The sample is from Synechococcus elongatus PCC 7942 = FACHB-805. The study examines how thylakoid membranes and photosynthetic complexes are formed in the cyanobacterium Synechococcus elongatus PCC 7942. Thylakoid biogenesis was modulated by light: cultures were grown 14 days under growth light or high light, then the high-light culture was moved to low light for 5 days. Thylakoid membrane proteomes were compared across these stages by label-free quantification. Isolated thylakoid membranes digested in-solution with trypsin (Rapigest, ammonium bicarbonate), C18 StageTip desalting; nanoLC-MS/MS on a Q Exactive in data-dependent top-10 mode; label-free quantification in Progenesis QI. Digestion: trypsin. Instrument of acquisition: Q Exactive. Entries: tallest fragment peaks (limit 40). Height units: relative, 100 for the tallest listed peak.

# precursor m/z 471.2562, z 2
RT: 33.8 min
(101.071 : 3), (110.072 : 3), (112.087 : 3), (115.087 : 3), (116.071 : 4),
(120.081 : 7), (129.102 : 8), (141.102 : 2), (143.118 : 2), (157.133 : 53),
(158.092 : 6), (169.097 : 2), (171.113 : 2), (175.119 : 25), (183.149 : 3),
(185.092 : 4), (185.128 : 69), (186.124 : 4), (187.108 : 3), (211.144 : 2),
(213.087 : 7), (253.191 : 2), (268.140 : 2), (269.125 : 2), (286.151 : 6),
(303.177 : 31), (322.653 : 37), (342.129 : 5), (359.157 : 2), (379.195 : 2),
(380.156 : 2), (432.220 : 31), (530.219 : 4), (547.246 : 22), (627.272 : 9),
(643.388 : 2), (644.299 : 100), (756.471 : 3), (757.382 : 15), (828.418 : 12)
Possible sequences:
#1 LALPDEQR: 99%
Theoretical neutral mass: 940.4978 Da | Mass error: +0.1 ppm | Intensity explained: 89% | Bond coverage: 7 of 7 | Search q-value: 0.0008 | Protein match: Uncharacterized protein (Synpcc7942_0575, Q31QR2) | Organism: Synechococcus elongatus | Peptide ends: one end was not made by the enzyme | Stretches of unproven order: none
Explained peaks:
(101.071 : 3) <immonium Q>, (110.072 : 3) <n/a>, (112.087 : 3) <immonium R-NH3>, (115.087 : 3) <n/a>, (116.071 : 4) <n/a>,
(120.081 : 7) <n/a>, (129.102 : 8) <n/a>, (141.102 : 2) <n/a>, (143.118 : 2) <n/a>, (157.133 : 53) <a2>,
(158.092 : 6) <y1-NH3>, (169.097 : 2) <n/a>, (171.113 : 2) <n/a>, (175.119 : 25) <y1>, (183.149 : 3) <internal LP-CO>,
(185.092 : 4) <internal PD-CO>, (185.128 : 69) <b2>, (186.124 : 4) <n/a>, (187.108 : 3) <n/a>, (211.144 : 2) <internal LP>,
(213.087 : 7) <internal PD>, (253.191 : 2) <n/a>, (268.140 : 2) <n/a>, (269.125 : 2) <n/a>, (286.151 : 6) <y2-NH3>,
(303.177 : 31) <y2>, (322.653 : 37) <y5(2+)>, (342.129 : 5) <internal PDE>, (359.157 : 2) <n/a>, (379.195 : 2) <y6(2+)>,
(380.156 : 2) <n/a>, (432.220 : 31) <y3>, (530.219 : 4) <y4-NH3>, (547.246 : 22) <y4>, (627.272 : 9) <y5-NH3>,
(643.388 : 2) <n/a>, (644.299 : 100) <y5>, (756.471 : 3) <n/a>, (757.382 : 15) <y6>, (828.418 : 12) <y7>